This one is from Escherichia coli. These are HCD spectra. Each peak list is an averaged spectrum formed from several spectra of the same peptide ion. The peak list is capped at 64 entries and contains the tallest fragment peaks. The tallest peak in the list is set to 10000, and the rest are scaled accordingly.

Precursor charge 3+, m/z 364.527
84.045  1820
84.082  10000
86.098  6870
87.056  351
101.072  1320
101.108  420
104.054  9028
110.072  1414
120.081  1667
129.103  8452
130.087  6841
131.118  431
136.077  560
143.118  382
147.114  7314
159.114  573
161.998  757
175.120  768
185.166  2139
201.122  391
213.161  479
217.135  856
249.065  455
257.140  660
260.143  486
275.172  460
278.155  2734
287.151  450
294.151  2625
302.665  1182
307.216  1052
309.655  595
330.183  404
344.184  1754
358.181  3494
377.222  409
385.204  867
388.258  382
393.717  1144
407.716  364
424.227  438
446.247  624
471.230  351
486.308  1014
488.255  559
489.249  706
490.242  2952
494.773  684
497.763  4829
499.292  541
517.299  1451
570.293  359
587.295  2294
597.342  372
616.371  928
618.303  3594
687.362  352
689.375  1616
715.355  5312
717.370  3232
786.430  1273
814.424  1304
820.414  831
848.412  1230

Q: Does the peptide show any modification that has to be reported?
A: No, none to report.

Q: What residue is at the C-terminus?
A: K = lysine.

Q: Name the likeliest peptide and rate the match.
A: PFRADQVMK
ID confidence: 99%
Alternative assignments: none close

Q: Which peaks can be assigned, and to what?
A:
84.045 → Imm-Q-NH3
84.082 → Imm-K-NH3
101.072 → Imm-Q
101.108 → Imm-K
104.054 → Imm-M
120.081 → Imm-F
129.103 → y1-H2O
130.087 → y1-NH3
147.114 → y1
201.122 → b3++
217.135 → a2
260.143 → y2-H2O
278.155 → y2
294.151 → b5++
358.181 → b6++
377.222 → y3
407.716 → b7++
424.227 → y7++
471.230 → int(RADQ)
488.255 → y4-NH3
489.249 → y8-NH3++
490.242 → int(FRAD)
497.763 → y8++
587.295 → b5
687.362 → a6
715.355 → b6
786.430 → a7
814.424 → b7